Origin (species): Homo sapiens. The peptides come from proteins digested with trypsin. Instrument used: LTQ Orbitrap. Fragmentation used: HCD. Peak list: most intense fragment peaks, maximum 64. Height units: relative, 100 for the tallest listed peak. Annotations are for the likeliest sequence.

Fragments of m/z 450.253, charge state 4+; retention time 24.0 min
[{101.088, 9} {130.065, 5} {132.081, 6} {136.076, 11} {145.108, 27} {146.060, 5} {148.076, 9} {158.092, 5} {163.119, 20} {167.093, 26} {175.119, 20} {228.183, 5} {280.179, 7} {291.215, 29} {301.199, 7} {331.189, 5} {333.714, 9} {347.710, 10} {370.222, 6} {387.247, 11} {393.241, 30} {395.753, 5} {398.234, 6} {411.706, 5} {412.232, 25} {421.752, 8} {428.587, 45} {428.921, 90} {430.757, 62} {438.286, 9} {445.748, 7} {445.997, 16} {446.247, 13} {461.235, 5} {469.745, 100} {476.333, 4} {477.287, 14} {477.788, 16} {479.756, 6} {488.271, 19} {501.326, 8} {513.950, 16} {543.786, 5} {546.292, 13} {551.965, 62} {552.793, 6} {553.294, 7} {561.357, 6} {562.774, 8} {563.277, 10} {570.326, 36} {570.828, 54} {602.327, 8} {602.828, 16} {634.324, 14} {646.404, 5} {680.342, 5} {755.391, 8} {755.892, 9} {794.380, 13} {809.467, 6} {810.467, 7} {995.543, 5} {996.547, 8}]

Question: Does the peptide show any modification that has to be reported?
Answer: Yes, report an iTRAQ 4-plex tag on the N-terminus, an iTRAQ 4-plex tag on K2, carbamidomethylation on E6 and an iTRAQ 4-plex tag on K9.

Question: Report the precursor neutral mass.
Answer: With 1.00728 as the proton mass, (m/z − 1.00728) × 4 = 1796.983 Da.

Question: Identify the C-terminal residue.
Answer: R = arginine.

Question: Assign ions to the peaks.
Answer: 136.08 Y immonium | 145.11 intact tag | 158.09 y1-NH3 | 175.12 y1 | 347.71 b3++ | 412.23 b4++ | 421.75 y5-H2O++ | 430.76 y5++ | 445.75 p-H2O++++ | 446.00 p-NH3++++ | 446.25 p-NH3++++ isotope | 461.24 b5-NH3++ | 469.75 b5++ | 479.76 y6-NH3++ | 488.27 y6++ | 513.95 y9+++ | 543.79 y7-H2O++ | 552.79 y7++ | 553.29 y7++ isotope | 561.36 y3 | 562.77 b6++ | 563.28 b6++ isotope | 634.32 y8++ | 680.34 internal-K(itraq4)YED

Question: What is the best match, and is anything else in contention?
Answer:
  (itraq4)-NK(itraq4)YEDE(cam)INK(itraq4)R: fairly confident

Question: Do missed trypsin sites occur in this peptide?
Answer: The enzyme failed to cut after K2 and K9, giving a count of 2.

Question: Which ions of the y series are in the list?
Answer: y1, y3, y5, y6, y7, y8 and y9.

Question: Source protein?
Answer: Keratin, type II cytoskeletal 5 (KRT5, P13647), residues 256 to 265; number of other genes with the same peptide: 5.